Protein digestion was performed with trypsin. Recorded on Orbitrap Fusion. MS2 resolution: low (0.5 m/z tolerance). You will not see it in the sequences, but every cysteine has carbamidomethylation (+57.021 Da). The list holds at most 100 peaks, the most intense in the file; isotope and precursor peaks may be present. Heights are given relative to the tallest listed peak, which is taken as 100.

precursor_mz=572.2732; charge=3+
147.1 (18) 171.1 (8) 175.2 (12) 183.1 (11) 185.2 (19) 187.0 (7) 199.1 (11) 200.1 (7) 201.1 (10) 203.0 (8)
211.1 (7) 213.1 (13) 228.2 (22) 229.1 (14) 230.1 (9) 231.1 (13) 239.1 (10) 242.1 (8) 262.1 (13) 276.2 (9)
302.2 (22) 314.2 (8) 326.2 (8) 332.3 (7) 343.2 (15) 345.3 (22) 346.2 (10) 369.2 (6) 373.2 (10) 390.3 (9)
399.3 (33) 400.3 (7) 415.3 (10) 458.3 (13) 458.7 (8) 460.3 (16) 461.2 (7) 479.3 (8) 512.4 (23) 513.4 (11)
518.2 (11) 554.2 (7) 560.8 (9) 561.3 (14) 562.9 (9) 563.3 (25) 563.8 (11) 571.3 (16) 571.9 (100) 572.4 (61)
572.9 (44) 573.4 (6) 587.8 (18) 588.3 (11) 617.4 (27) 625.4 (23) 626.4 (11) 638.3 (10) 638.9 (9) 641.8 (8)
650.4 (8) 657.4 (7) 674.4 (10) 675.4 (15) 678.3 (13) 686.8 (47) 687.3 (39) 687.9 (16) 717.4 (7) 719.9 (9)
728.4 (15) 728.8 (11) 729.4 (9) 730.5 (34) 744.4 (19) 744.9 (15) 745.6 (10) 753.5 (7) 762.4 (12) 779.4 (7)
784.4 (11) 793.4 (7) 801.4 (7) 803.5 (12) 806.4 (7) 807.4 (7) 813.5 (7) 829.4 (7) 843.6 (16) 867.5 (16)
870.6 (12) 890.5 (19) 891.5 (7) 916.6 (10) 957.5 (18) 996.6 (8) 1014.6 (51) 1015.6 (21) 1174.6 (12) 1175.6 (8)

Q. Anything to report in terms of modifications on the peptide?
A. No, there is none to report.

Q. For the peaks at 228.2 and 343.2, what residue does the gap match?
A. That is a gap of 115.0, so it matches aspartate (D) (residue mass 115.0).

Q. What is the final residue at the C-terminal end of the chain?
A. R = arginine.

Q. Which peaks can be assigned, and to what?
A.
175.2 → y1 +R
262.1 → y2 +S
399.3 → y3 +H
512.4 → y4 +I
625.4 → y5 +L
813.5 → y7 +GM
870.6 → y8 +G
957.5 → y9 +S
479.3 → y9^2
1014.6 → y10 +G
1174.6 → y11 +C
587.8 → y11^2
638.3 → y12^2 +T
686.8 → y13^2 +P
744.4 → y14^2 +D
801.4 → y15^2 +N
228.2 → b2 +IN
343.2 → b3 +D
211.1 → b2-17
326.2 → b3-17
400.3 → y3 13C
626.4 → y5 13C
1015.6 → y10 13C
1175.6 → y11 13C

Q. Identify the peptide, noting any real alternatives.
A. INDPTCGSGGMLIHSR
Estimated probability: 99%

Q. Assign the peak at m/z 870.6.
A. The annotation at m/z 870.6 is y8, which stands for the last 8 residues (GGMLIHSR), charge 1+.

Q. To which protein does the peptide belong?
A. site-specific DNA-methyltransferase (adenine-specific) (Nmar_0606, A9A373), residues 205 to 220.

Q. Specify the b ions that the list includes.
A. b2 and b3.